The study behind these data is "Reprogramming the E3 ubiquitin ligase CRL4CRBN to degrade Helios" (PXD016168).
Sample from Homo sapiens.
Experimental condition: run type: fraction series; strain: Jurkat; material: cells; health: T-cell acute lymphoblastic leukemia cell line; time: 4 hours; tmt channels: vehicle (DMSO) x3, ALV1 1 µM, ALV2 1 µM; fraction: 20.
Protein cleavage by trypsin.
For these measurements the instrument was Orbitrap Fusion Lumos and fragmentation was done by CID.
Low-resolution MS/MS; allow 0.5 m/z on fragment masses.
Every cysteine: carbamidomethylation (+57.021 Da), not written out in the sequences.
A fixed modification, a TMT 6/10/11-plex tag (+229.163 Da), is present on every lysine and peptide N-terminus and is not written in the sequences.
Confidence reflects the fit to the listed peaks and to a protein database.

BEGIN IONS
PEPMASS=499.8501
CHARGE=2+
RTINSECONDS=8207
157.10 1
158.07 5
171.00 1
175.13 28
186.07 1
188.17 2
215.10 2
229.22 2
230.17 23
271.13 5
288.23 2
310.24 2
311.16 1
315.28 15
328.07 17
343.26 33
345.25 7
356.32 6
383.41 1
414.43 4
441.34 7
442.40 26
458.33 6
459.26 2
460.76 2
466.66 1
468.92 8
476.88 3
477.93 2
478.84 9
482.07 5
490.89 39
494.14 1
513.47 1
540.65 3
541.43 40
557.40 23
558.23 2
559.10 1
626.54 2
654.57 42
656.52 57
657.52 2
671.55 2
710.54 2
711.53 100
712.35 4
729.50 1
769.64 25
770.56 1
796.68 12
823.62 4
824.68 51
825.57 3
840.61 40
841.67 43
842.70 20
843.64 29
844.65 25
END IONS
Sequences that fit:
#1 LVVLGIR (confident)
Modified residues: only the fixed ones | Elemental formula: C44[13C]4H88N11[15N]O10 | Precursor error: +0.6 ppm | Intensity explained: 64% | Backbone bonds with an ion: 6 of 6 | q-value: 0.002 | Protein: Regulator of nonsense transcripts 1 (UPF1, Q92900) | Residues: 699-705 | Protein's organism: Homo sapiens | Order not shown by the fragments: none
Fragment ions: 158.07 (y1-NH3), 175.13 (y1), 271.13 (y2-NH3), 288.23 (y2), 315.28 (a1), 343.26 (b1), 345.25 (y3), 414.43 (a2), 441.34 (y4-NH3), 442.40 (b2), 458.33 (y4), 459.26 (y4+i), 490.89 (precursor-H2O(2+)), 541.43 (b3), 557.40 (y5), 558.23 (y5+i), 654.57 (b4), 656.52 (y6), 657.52 (y6+i), 711.53 (b5), 712.35 (b5+i), 796.68 (a6), 824.68 (b6), 825.57 (b6+i)